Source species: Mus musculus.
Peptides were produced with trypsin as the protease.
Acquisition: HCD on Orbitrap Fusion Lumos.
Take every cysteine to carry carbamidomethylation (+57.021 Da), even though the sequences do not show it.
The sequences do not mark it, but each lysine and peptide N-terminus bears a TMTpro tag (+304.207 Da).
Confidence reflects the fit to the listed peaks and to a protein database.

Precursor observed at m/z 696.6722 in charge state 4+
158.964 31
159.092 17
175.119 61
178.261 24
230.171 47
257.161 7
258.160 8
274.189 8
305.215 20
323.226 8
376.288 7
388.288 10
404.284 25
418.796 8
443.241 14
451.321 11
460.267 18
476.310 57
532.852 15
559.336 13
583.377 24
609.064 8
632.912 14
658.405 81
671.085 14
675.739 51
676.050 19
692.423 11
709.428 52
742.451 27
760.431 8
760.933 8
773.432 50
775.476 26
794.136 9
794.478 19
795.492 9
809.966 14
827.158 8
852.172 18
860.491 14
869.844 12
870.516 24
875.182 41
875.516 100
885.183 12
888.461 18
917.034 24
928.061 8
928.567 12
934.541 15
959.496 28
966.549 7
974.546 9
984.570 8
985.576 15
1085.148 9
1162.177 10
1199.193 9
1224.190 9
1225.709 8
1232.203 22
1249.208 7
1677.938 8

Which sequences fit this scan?
VKDLTVQKADDVVWVR, near certain, 99%

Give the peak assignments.
- y1, 175.12
- y2, 274.19
- y3, 460.27
- y4, 559.34
- y5, 658.41
- y6, 773.43
- y7, 888.46
- y8, 959.50
- y10++, 760.43
- y11++, 809.97
- y12++, 860.49
- y13++, 917.03
- y14++, 974.55
- y15+++, 794.14
- b1, 404.28
- b2++, 418.80
- b3++, 476.31
- b4++, 532.85
- b5++, 583.38
- b6++, 632.91
- b8+++, 609.06
- b10+++, 671.09
- b11+++, 709.43
- b12+++, 742.45
- b13+++, 775.48
- b15+++, 870.52
- y2-NH3, 257.16
- y3-NH3, 443.24
- a1, 376.29
- imm. W, 159.09
- tag ion, 305.22
- y10++ 13C, 760.93

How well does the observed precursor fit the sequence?
Referenced to the computed m/z of 696.6704, the error is +2.5 ppm.

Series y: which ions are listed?
y1, y2, y3, y4, y5, y6, y7, y8, y10, y11, y12, y13, y14 and y15.

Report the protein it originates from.
Aspartate--tRNA ligase, cytoplasmic (Dars1, Q922B2), residues 48 to 63.

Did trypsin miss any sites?
Cleavage was missed after K2 and K8, for a total of 2.